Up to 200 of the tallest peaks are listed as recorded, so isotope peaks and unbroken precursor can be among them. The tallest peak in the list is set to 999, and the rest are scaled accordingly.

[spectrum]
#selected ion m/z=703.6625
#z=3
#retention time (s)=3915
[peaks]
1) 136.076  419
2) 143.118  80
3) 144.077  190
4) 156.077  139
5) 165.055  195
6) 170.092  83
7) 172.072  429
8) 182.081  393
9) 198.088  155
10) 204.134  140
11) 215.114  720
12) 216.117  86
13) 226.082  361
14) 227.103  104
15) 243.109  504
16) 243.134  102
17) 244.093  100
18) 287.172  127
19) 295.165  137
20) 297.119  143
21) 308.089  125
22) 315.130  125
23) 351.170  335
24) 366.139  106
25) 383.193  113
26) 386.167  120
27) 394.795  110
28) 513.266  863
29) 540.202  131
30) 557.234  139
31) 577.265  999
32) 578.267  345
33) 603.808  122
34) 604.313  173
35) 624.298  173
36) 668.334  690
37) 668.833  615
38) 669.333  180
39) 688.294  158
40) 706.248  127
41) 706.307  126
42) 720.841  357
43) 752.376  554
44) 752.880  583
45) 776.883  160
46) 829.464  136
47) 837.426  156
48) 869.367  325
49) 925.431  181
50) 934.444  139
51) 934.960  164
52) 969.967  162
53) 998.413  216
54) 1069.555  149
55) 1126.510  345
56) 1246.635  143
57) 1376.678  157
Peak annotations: 136.076: immonium Y, 144.077: a1, 172.072: b1, 204.134: y2, 215.114: a2, 216.117: a2 13C, 226.082: b2-NH3, 227.103: internal-EP, 243.109: b2, 243.134: internal-IE, 244.093: internal-EN, 287.172: y3-CH4SO, 297.119: internal-AEN-H2O, 315.130: internal-AEN, 351.170: y3, 386.167: internal-AENA, 513.266: y5-CH4SO, 540.202: b5-NH3, 557.234: b5, 577.265: y5, 578.267: y5 13C, 688.294: y6-H2O, 706.307: y6, 776.883: y13(2+), 869.367: y7, 925.431: y16-NH3(2+), 998.413: y8, 1126.510: y9, 1246.635: y11-CH4SO
Candidate sequences: {"(+57.02)-NAENAIEALKEYEPEM(+15.99)GK": 0.80}

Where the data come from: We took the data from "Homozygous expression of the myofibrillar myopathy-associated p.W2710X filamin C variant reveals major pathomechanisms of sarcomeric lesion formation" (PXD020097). The specimen is from Mus musculus. Sample conditions: material: soleus muscle fiber sarcoplasm, laser-microdissected; extract: tryptic digest. The proteins underwent trypsin digestion. Spectrometer: Q Exactive.